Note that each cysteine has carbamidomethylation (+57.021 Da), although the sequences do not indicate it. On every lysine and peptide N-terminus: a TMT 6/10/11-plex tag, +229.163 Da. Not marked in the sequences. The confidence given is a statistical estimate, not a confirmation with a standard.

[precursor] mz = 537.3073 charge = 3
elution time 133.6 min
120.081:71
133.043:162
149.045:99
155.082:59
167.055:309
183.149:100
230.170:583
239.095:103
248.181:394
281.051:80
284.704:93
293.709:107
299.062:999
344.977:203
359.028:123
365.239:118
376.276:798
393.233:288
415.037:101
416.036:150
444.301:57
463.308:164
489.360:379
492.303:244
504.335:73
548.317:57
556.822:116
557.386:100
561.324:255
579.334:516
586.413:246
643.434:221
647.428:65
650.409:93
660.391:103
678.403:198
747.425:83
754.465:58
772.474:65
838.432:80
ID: YVSVCEGPLK
Conf.: secure
Molecular formula: C67[13C]8H122N14[15N]2O20S; Calculated monoisotopic mass: 1608.8951 Da; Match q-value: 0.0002; Taxon: Homo sapiens; Measured neutral mass: 1608.900 Da; Order not fixed by the main ion series: none
What each peak is:
immonium C(cam)	133.043
int GP	155.082
intact tag	230.170
y3^2	293.709
a1	365.239
y1	376.276
b1	393.233
y2	489.360
b2	492.303
b3-H2O	561.324
b3	579.334
y3	586.413
y4	643.434
a4	650.409
b4-H2O	660.391
b4	678.403
y5-H2O	754.465
y5	772.474
b5	838.432

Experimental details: In terms of species, the sample is from Homo sapiens. Conditions of this sample: material: lung tissue; clinical group: never-smoker lung adenocarcinoma without EGFR or ALK alteration; extract: tryptic peptides, high-pH reversed-phase fraction, global proteome; fraction: 4. For digestion, trypsin was used. Peptides were fragmented with HCD and the spectra were recorded on Q Exactive.